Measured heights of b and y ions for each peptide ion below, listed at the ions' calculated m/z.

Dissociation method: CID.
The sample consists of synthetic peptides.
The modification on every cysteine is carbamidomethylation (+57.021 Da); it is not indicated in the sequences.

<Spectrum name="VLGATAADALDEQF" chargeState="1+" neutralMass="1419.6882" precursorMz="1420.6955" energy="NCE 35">
<m_z>513.303 538.214 584.340 651.298 699.367 722.336 770.404 837.362 883.488 908.400 979.437 998.515 1080.484 1127.558 1151.521 1208.543 1255.616 1321.627</m_z>
<height>3 3 5 1 15 4 10 7 23 10 8 37 16 42 2 26 100 2</height>
<ann>"b(6)" "y(4)" "b(7)" "y(5)" "b(8)" "y(6)" "b(9)" "y(7)" "b(10)" "y(8)" "y(9)" "b(11)" "y(10)" "b(12)" "y(11)" "y(12)" "b(13)" "y(13)"</ann>
</Spectrum>

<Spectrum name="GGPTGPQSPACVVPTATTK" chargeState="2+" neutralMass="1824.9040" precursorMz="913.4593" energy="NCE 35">
<m_z>313.151 349.208 370.172 420.245 467.225 488.760 521.293 524.279 572.805 595.283 616.321 618.346 680.350 682.315 717.414 728.877 757.388 779.368 816.483 850.405 856.438 884.949 976.513 1010.436 1047.550 1109.504 1144.603 1208.573 1231.635 1305.626 1359.694 1406.673 1456.746 1477.710 1513.768 1578.758 1614.816 1679.806</m_z>
<height>1 4 3 2 1 1 2 1 1 3 2 100 1 10 20 34 22 1 4 3 36 3 8 3 4 14 65 67 27 2 2 3 12 6 6 2 1 2</height>
<ann>"b(4)" "y(3)" "b(5)" "y(4)" "b(6)" "y(9)++" "y(5)" "y(10)++" "y(11)++" "b(7)" "y(12)++" "y(6)" "y(13)++" "b(8)" "y(7)" "y(14)++" "y(15)++" "b(9)" "y(8)" "b(10)" "y(17)++" "y(18)++" "y(9)" "b(11)" "y(10)" "b(12)" "y(11)" "b(13)" "y(12)" "b(14)" "y(13)" "b(15)" "y(14)" "b(16)" "y(15)" "b(17)" "y(16)" "b(18)"</ann>
</Spectrum>

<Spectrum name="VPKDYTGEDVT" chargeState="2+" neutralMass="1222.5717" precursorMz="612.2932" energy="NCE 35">
<m_z>197.128 219.134 302.160 325.223 334.161 381.195 440.250 445.716 463.203 503.230 514.233 520.225 552.764 562.759 603.314 621.273 704.361 761.383 784.336 890.425 899.363 1005.452 1027.458 1104.521 1124.511</m_z>
<height>1 4 2 3 1 1 2 6 1 87 1 4 100 49 35 2 10 3 2 19 3 42 6 17 3</height>
<ann>"b(2)" "y(2)" "b(5)++" "b(3)" "y(3)" "b(7)++" "b(4)" "b(8)++" "y(4)" "b(9)++" "y(9)++" "y(5)" "b(10)++" "y(10)++" "b(5)" "y(6)" "b(6)" "b(7)" "y(7)" "b(8)" "y(8)" "b(9)" "y(9)" "b(10)" "y(10)"</ann>
</Spectrum>

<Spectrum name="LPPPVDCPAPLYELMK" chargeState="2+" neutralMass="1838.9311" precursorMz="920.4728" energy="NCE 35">
<m_z>278.153 308.197 391.237 405.250 504.318 520.280 531.289 611.304 619.345 668.817 683.343 718.352 766.878 779.376 796.427 815.404 863.931 876.428 893.480 947.466 964.517 1044.518 1061.570 1157.602 1221.601 1320.666 1336.628 1435.696 1449.708 1532.749 1562.792 1629.802 1693.833</m_z>
<height>1 1 2 1 1 1 1 1 8 1 1 1 1 2 1 100 46 1 9 4 1 1 6 2 12 1 2 1 2 4 1 13 1</height>
<ann>"y(2)" "b(3)" "y(3)" "b(4)" "b(5)" "y(4)" "y(9)++" "y(10)++" "b(6)" "y(11)++" "y(5)" "y(12)++" "y(13)++" "b(7)" "y(6)" "y(14)++" "y(15)++" "b(8)" "y(7)" "b(9)" "y(8)" "b(10)" "y(9)" "b(11)" "y(10)" "b(12)" "y(11)" "y(12)" "b(13)" "y(13)" "b(14)" "y(14)" "b(15)"</ann>
</Spectrum>

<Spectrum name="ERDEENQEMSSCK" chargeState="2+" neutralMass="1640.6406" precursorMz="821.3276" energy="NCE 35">
<m_z>286.151 307.143 387.157 394.175 401.178 451.186 481.208 492.200 515.707 530.221 612.248 621.242 624.743 659.263 668.260 678.756 741.291 748.275 756.806 773.306 869.349 901.365 983.392 1030.407 1112.435 1161.448 1241.477 1248.480 1335.512 1356.504 1495.542 1512.605</m_z>
<height>8 27 1 35 18 2 50 1 7 24 66 2 7 50 2 4 34 13 100 38 15 31 43 86 23 72 29 38 23 18 26 3</height>
<ann>"b(2)" "y(2)" "b(6)++" "y(3)" "b(3)" "b(7)++" "y(4)" "y(8)++" "b(8)++" "b(4)" "y(5)" "y(10)++" "b(10)++" "b(5)" "b(11)++" "y(11)++" "y(6)" "b(12)++" "y(12)++" "b(6)" "y(7)" "b(7)" "y(8)" "b(8)" "y(9)" "b(9)" "y(10)" "b(10)" "b(11)" "y(11)" "b(12)" "y(12)"</ann>
</Spectrum>

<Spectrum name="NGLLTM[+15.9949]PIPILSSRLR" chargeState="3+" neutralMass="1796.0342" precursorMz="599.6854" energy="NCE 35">
<m_z>172.072 175.119 266.172 285.156 288.203 366.230 398.240 422.772 444.304 471.298 499.287 531.336 576.367 618.368 646.323 649.884 700.408 731.452 743.376 755.427 756.950 811.969 813.492 842.003 844.536 856.460 941.589 953.512 1054.673 1066.597</m_z>
<height>1 1 1 25 1 1 10 1 2 4 5 2 27 1 6 18 100 3 2 9 77 3 10 4 1 1 1 1 1 1</height>
<ann>"b(2)" "y(1)" "y(4)++" "b(3)" "y(2)" "y(6)++" "b(4)" "y(7)++" "y(3)" "y(8)++" "b(5)" "y(4)" "y(10)++" "y(5)" "b(6)" "y(11)++" "y(12)++" "y(6)" "b(7)" "b(14)++" "y(13)++" "b(15)++" "y(14)++" "y(15)++" "y(7)" "b(8)" "y(8)" "b(9)" "y(9)" "b(10)"</ann>
</Spectrum>

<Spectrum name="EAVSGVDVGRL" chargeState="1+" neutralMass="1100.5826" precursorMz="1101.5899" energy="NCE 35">
<m_z>345.224 387.187 444.209 444.293 543.277 559.320 658.304 658.388 715.410 757.373 802.442 814.394 901.510 970.495 972.547</m_z>
<height>3 1 100 100 3 9 8 8 5 2 5 1 4 62 46</height>
<ann>"y(3)" "b(4)" "b(5)" "y(4)" "b(6)" "y(5)" "b(7)" "y(6)" "y(7)" "b(8)" "y(8)" "b(9)" "y(9)" "b(10)" "y(10)"</ann>
</Spectrum>

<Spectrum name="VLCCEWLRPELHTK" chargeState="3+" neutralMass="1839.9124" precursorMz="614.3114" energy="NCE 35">
<m_z>213.160 248.160 249.655 314.177 362.703 373.190 385.219 440.754 497.296 498.303 533.221 559.268 590.335 627.346 654.857 662.264 672.315 724.399 728.857 734.872 797.387 814.887 848.343 871.429 880.500 961.427 993.584 1117.528 1179.663 1308.706 1343.624 1456.708</m_z>
<height>4 1 1 1 1 2 1 3 2 1 1 4 3 1 3 1 1 4 1 19 1 100 1 9 1 1 1 1 1 1 1 1</height>
<ann>"b(2)" "y(2)" "y(4)++" "y(5)++" "y(6)++" "b(3)" "y(3)" "y(7)++" "y(8)++" "y(4)" "b(4)" "b(8)++" "y(9)++" "y(5)" "y(10)++" "b(5)" "b(10)++" "y(6)" "b(11)++" "y(11)++" "b(12)++" "y(12)++" "b(6)" "y(13)++" "y(7)" "b(7)" "y(8)" "b(8)" "y(9)" "y(10)" "b(10)" "b(11)"</ann>
</Spectrum>

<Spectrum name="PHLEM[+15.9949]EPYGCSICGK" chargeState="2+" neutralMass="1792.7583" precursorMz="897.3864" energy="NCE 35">
<m_z>348.203 364.165 391.170 477.246 477.249 507.223 521.228 535.734 564.281 585.750 615.750 624.281 659.266 659.267 715.808 723.789 724.312 753.324 780.331 781.333 795.823 824.334 848.860 850.376 944.396 1013.440 1041.449 1070.461 1170.492 1230.492 1317.524 1317.527 1430.608 1446.570 1559.654 1590.639 1647.660 1696.713</m_z>
<height>6 20 1 18 18 1 1 1 13 1 2 13 2 2 2 1 11 46 7 32 6 6 54 8 5 17 100 8 23 11 31 31 22 23 36 6 2 1</height>
<ann>"b(3)" "y(3)" "y(7)++" "b(4)" "y(4)" "b(8)++" "y(9)++" "b(9)++" "y(5)" "y(10)++" "b(10)++" "b(5)" "b(11)++" "y(11)++" "b(12)++" "y(12)++" "y(6)" "b(6)" "y(13)++" "y(7)" "b(13)++" "b(14)++" "y(14)++" "b(7)" "y(8)" "b(8)" "y(9)" "b(9)" "y(10)" "b(10)" "b(11)" "y(11)" "b(12)" "y(12)" "y(13)" "b(13)" "b(14)" "y(14)"</ann>
</Spectrum>

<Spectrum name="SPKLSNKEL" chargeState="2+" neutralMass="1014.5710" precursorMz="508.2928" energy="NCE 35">
<m_z>185.092 252.145 261.145 313.187 314.177 352.203 378.224 389.239 416.250 426.271 442.745 464.777 503.282 513.303 590.314 627.346 703.398 755.441 831.493 884.484</m_z>
<height>5 1 3 7 8 1 6 5 77 15 100 10 1 2 12 14 12 34 5 2</height>
<ann>"b(2)" "y(4)++" "y(2)" "b(3)" "b(6)++" "y(6)++" "b(7)++" "y(3)" "y(7)++" "b(4)" "b(8)++" "y(8)++" "y(4)" "b(5)" "y(5)" "b(6)" "y(6)" "b(7)" "y(7)" "b(8)"</ann>
</Spectrum>

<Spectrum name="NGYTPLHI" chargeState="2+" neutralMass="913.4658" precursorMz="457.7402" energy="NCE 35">
<m_z>132.102 172.072 240.152 269.161 290.676 335.135 372.208 382.245 392.193 400.719 436.183 479.298 580.345 646.320 743.409 783.378 800.430</m_z>
<height>2 8 1 4 2 61 3 3 15 8 25 59 100 1 20 9 4</height>
<ann>"y(1)" "b(2)" "y(4)++" "y(2)" "y(5)++" "b(3)" "y(6)++" "y(3)" "b(7)++" "y(7)++" "b(4)" "y(4)" "y(5)" "b(6)" "y(6)" "b(7)" "y(7)"</ann>
</Spectrum>

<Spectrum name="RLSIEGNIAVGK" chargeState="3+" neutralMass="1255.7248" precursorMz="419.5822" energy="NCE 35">
<m_z>147.113 152.105 179.116 204.134 235.658 244.166 270.192 300.179 301.187 303.203 328.690 329.698 357.224 374.240 385.711 394.219 442.253 450.761 470.309 477.772 487.324 494.277 527.306 555.817 599.351 601.367 656.373 658.388 770.416 787.431 883.500 954.537</m_z>
<height>5 1 3 22 4 7 5 35 11 31 11 26 14 100 20 10 84 2 49 25 20 1 31 6 24 10 6 32 29 4 1 1</height>
<ann>"y(1)" "y(3)++" "b(3)++" "y(2)" "b(4)++" "y(5)++" "b(2)" "b(5)++" "y(6)++" "y(3)" "b(6)++" "y(7)++" "b(3)" "y(4)" "b(7)++" "y(8)++" "b(8)++" "y(9)++" "b(4)" "b(9)++" "y(5)" "y(10)++" "b(10)++" "b(11)++" "b(5)" "y(6)" "b(6)" "y(7)" "b(7)" "y(8)" "b(8)" "b(9)"</ann>
</Spectrum>

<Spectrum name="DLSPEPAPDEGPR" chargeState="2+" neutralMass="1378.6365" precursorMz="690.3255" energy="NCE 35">
<m_z>229.118 272.172 316.150 329.193 335.661 371.180 413.203 419.706 458.236 484.228 532.754 542.246 573.263 576.270 632.812 639.298 670.315 710.336 741.353 807.388 838.405 922.415 967.448 1051.458 1064.501 1108.479 1151.533 1205.532</m_z>
<height>1 1 4 1 1 1 1 6 3 1 100 7 1 37 1 1 9 3 1 1 36 1 1 1 12 1 1 1</height>
<ann>"b(2)" "y(2)" "b(3)" "y(3)" "y(6)++" "y(7)++" "b(4)" "y(8)++" "y(4)" "y(9)++" "y(10)++" "b(5)" "y(5)" "y(11)++" "y(12)++" "b(6)" "y(6)" "b(7)" "y(7)" "b(8)" "y(8)" "b(9)" "y(9)" "b(10)" "y(10)" "b(11)" "y(11)" "b(12)"</ann>
</Spectrum>